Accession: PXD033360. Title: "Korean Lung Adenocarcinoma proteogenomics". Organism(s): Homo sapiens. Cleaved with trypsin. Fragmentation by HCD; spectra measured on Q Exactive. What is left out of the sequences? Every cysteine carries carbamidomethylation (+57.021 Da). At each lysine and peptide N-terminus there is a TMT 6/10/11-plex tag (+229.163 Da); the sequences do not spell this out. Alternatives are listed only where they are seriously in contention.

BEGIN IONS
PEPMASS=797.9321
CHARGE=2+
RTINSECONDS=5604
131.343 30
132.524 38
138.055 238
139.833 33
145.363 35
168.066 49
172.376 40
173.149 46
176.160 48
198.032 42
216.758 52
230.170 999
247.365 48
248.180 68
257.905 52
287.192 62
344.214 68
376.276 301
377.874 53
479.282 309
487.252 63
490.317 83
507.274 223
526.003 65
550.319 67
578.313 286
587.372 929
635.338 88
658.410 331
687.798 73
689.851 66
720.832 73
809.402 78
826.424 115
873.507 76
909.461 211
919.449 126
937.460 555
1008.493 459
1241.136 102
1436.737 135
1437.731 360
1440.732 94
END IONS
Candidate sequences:
- GGYAGSSQAPNK (near certain)
Theoretical neutral mass: 1593.8517 Da
Backbone bonds with an ion: 11 of 11
Protein: Ubiquitin-associated protein 2 (UBAP2, Q5T6F2)
Measured neutral mass: 1593.850 Da
Order not fixed by the main ion series: none
Assignments:
230.170 intact tag
287.192 b(1)
344.214 b(2)
376.276 y(1)
479.282 a(3)
490.317 y(2)
507.274 b(3)
550.319 a(4)
578.313 b(4)
587.372 y(3)
635.338 b(5)
658.410 y(4)
809.402 b(7)
873.507 y(6)
909.461 a(8)
919.449 b(8)-H2O
937.460 b(8)
1008.493 b(9)